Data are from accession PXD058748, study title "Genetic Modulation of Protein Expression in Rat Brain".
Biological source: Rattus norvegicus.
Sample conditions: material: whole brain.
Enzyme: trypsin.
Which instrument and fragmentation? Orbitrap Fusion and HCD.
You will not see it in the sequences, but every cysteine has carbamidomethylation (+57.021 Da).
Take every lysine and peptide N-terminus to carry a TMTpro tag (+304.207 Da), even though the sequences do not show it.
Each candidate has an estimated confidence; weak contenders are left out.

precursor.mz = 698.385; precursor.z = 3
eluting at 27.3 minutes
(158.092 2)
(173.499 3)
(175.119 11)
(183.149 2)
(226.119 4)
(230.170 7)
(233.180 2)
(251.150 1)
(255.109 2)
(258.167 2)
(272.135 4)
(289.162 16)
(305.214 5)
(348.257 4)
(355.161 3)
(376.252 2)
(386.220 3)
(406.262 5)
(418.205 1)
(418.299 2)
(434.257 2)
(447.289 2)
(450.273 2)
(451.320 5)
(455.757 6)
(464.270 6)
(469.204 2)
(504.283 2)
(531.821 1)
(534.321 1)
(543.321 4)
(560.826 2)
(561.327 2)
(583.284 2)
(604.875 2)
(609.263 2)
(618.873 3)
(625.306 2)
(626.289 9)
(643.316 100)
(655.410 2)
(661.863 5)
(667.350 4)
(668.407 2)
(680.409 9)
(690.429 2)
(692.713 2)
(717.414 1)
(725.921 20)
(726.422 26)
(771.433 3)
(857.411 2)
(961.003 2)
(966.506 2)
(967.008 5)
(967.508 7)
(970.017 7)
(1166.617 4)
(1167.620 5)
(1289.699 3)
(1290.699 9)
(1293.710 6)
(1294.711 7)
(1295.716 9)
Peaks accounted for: y_5 (643.316), b_10^2 13C (726.422), b_10^2 (725.921), y_2 (289.162), y_1 (175.119), y_5-17 (626.289), b_5-17^2 (455.757), b_5^2 (464.270), y_10 13C (1167.620), b_1 (406.262), y_11^2 (661.863), cleaved tag (305.214), y_10 (1166.617), internal PQ (226.119), y_2-17 (272.135), b_2 (543.321), b_4 (771.433), b_8^2 (618.873), internal PQE (355.161), b_4^2 (386.220), b_6-17^2 (504.283), y_1-17 (158.092), b_7-17^2 13C (561.327), internal PQEN (469.204), b_7-17^2 (560.826), y_7 (857.411), y_5-18 (625.306), parent-17^3 (692.713), b_9^2 (668.407), internal HL (251.150), y_3 (418.205), b_10-17^2 (717.414)
First choice: THLDRPLVVDPQENR (secure)
Molecular formula: C84[13C]7H150N26[15N]2O28 | Backbone bonds with an ion: 10 of 14 | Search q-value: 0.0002 | Species: Rattus norvegicus